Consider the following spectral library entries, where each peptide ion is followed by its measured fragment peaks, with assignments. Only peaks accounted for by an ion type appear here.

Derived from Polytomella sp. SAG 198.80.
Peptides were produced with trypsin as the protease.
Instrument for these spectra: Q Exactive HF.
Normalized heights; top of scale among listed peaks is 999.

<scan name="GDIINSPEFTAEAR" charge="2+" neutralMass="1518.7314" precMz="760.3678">
<MZ>175.118 246.154 258.142 286.138 446.234 460.723 495.232 530.250 547.279 675.291 694.347 823.387 920.440 989.458 1007.470 1104.485 1121.514 1217.566 1234.604</MZ>
<y>11 23 12 70 12 24 11 10 35 13 115 59 753 52 470 247 999 51 173</y>
<ann>"y1" "y2" "a3" "b3" "y4" "y8++" "y9-H2O++" "y5-NH3" "y5" "internal-PEFTAE" "y6" "y7" "y8" "y9-H2O" "y9" "y10-NH3" "y10" "y11-NH3" "y11"</ann>
</scan>
Estimated confidence: 99%

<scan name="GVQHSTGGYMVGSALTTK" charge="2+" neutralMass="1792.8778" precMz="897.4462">
<MZ>101.071 110.072 129.102 130.086 136.076 147.113 157.098 207.088 225.098 248.161 266.123 285.156 315.168 349.208 394.220 422.215 462.292 481.249 509.246 509.721 533.334 559.254 592.279 659.369 677.385 707.322 755.363 887.401 1018.437 1117.504 1184.586 1285.636 1372.678</MZ>
<y>18 56 53 16 12 42 18 12 30 61 36 29 18 156 145 107 107 43 149 44 111 50 99 80 436 105 187 262 582 291 700 716 999</y>
<ann>"Imm-Q" "Imm-H" "a2" "y1-NH3" "Imm-Y" "y1" "b2" "internal-HS-H2O" "internal-HS" "y2" "internal-QH" "b3" "internal-VGSA" "y3" "a4" "b4" "y4" "a5" "b5" "b10++" "y5" "b11++" "b6-H2O" "y7-H2O" "y7" "b8-NH3" "y15++" "b9" "b10" "b11" "y12" "y13" "y14"</ann>
</scan>
Estimated confidence: 99%